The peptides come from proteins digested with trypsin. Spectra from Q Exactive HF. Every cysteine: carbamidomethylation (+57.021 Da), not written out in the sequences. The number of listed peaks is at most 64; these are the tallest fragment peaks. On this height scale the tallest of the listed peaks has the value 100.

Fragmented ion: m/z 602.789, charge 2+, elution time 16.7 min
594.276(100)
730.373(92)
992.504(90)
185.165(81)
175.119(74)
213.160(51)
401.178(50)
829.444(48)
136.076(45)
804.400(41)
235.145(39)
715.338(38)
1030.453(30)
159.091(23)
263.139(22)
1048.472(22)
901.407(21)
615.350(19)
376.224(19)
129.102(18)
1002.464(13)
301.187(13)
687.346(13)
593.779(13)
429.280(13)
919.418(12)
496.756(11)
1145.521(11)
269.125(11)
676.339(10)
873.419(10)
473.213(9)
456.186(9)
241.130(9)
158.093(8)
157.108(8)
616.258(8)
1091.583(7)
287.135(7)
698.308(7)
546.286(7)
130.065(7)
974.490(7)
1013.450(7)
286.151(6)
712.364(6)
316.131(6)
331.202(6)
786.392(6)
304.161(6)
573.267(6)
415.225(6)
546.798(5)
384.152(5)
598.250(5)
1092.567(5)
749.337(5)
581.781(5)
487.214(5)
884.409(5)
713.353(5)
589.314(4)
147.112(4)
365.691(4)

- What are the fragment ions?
  y1 (175.12) | y2 (304.16) | y4 (589.31) | y5 (676.34) | y6 (804.40) | y7 (919.42) | y8 (1048.47) | b2 (286.15) | b3 (401.18) | b5 (616.26) | b6 (715.34) | b7 (901.41) | b8 (1030.45) | y1-H2O (157.11) | y1-NH3 (158.09) | y2-NH3 (287.14) | y3-NH3 (473.21) | y6-H2O (786.39) | b2-NH3 (269.13) | b3-NH3 (384.15) | b5-H2O (598.25) | b6-NH3 (698.31) | b8-NH3 (1013.45) | a6 (687.35) | a7 (873.42) | a8 (1002.46) | parent-H2O++ (593.78) | parent-NH3++ (594.28) | internal-WE (316.13) | W immonium (159.09)

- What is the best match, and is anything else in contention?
  REDQSVWER
Est. probability: 0.99

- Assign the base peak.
  m/z 594.276 is identified as parent-NH3++, representing the whole peptide after loss of ammonia.

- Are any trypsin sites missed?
  1, on the C-terminal side of R1.